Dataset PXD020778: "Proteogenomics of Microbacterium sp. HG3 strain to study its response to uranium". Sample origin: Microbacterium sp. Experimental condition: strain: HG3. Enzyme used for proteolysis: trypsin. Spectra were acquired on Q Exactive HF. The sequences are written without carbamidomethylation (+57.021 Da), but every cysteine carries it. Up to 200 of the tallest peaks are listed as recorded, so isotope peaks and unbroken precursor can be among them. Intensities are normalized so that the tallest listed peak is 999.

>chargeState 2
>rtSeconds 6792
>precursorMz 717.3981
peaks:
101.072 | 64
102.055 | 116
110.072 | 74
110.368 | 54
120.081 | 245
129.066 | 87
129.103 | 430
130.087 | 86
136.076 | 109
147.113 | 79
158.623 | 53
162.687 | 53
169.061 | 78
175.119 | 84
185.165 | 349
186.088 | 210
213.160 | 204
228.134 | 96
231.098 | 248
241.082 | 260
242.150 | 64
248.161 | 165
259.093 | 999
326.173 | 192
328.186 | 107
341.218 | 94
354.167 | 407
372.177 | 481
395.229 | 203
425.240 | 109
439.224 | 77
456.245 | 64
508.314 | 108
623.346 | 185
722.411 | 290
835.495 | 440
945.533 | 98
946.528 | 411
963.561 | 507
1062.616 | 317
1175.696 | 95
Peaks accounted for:
m/z 101.072: Imm-Q
m/z 102.055: a(1)
m/z 120.081: Imm-F
m/z 129.103: y(1)-H2O
m/z 130.087: y(1)-NH3
m/z 147.113: y(1)
m/z 185.165: internal LV-CO
m/z 213.160: internal LV
m/z 228.134: internal VQ
m/z 231.098: a(2)
m/z 241.082: b(2)-H2O
m/z 242.150: internal QI
m/z 248.161: y(2)
m/z 259.093: b(2)
m/z 328.186: internal IVD
m/z 341.218: internal LVQ
m/z 354.167: b(3)-H2O
m/z 372.177: b(3)
m/z 395.229: y(3)
m/z 456.245: internal QIVD
m/z 508.314: y(4)
m/z 623.346: y(5)
m/z 722.411: y(6)
m/z 835.495: y(7)
m/z 946.528: y(8)-NH3
m/z 963.561: y(8)
m/z 1062.616: y(9)
m/z 1175.696: y(10)
Best candidate: EELVQIVDLFTK
Estimated probability: 99%
Chemical formula: C66H108N14O21; Mass error: +0.2 ppm; Bonds covered: 10 of 11; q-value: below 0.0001; Protein match: ATP-dependent Clp protease ATP-binding subunit (PWF71_14845, A0AAJ5VA97); Position in protein: 725-736; Precursor neutral mass: 1432.782 Da